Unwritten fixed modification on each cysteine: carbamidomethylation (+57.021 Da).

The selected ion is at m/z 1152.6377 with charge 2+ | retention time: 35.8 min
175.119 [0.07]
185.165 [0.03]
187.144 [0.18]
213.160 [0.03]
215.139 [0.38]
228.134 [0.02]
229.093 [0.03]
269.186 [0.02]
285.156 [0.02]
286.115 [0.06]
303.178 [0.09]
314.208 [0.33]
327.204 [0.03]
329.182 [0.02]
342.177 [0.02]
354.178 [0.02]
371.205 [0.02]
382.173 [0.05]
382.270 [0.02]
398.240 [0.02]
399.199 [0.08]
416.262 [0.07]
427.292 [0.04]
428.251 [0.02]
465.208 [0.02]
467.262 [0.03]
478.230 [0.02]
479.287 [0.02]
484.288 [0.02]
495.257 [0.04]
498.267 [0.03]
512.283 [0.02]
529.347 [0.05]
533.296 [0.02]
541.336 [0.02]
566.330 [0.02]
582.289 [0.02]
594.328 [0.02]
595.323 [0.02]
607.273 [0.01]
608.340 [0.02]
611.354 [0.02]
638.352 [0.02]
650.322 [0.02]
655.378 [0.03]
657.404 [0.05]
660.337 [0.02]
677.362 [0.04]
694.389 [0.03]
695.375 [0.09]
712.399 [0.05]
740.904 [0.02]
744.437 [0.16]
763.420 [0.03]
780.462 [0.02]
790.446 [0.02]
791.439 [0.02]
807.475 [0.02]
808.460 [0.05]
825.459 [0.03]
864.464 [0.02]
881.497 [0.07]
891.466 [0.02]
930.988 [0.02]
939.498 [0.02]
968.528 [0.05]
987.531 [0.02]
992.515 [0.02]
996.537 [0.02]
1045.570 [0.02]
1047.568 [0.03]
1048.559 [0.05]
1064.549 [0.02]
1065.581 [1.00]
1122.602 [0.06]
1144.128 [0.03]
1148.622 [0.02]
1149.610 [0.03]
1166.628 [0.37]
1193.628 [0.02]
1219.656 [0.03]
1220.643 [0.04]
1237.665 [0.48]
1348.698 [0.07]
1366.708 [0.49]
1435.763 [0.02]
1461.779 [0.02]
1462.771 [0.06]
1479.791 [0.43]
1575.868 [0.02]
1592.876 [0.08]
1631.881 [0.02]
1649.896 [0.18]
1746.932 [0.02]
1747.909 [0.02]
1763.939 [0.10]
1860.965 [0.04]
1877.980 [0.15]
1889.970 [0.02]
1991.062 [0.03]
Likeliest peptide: TIVINNGLLEATPSHSQLIQR
Confidence: 99%
Mods: none
Molecular formula: C100H170N30O32
Calculated mass: 2303.2597 Da
Bonds covered: 19 of 20
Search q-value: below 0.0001
Neutral mass: 2303.261 Da
Residues whose order the peaks leave open: T1-I2
Ions assigned: y1 (175.119), y2 (303.178), y3 (416.262), y4 (529.347), y5 (657.404), y6 (744.437), y7 (881.497), y8 (968.528), y9 (1065.581), y10 (1166.628), y11 (1237.665), y12 (1366.708), y13 (1479.791), y14 (1592.876), y15 (1649.896), y15²⁺ (825.459), y16 (1763.939), y17 (1877.980), y17²⁺ (939.498), y18 (1991.062), y19²⁺ (1045.570), b2 (215.139), b3 (314.208), b4 (427.292), b5 (541.336), b6 (655.378), b7 (712.399), y7-NH3 (864.464), y9-H2O (1047.568), y9-NH3 (1048.559), y10-H2O (1148.622), y10-NH3 (1149.610), y11-H2O (1219.656), y11-NH3 (1220.643), y12-H2O (1348.698), y13-H2O (1461.779), y13-NH3 (1462.771), y15-H2O (1631.881), y17-NH3 (1860.965), y17-NH3²⁺ (930.988), y18-NH3²⁺ (987.531), b6-NH3 (638.352), b7-H2O (694.389), b7-NH3 (695.375), b8-H2O (807.475), b8-NH3 (808.460), a2 (187.144), parent-NH3²⁺ (1144.128), int IV-CO (185.165), int IV (213.160), int IN (228.134), int NN (229.093), int NGL (285.156), int NNG (286.115), int VIN (327.204), int SQL (329.182), int INN (342.177), int NGLL (398.240), int INNG (399.199), int PSHSQL (650.322)

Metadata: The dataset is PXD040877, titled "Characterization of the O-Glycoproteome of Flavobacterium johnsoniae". Species of origin: Flavobacterium johnsoniae UW101. The sample: strain: UW101; extract: SDS-PAGE gel bands, trypsin digest. Digestion protease: trypsin. Recorded on Orbitrap Fusion Lumos.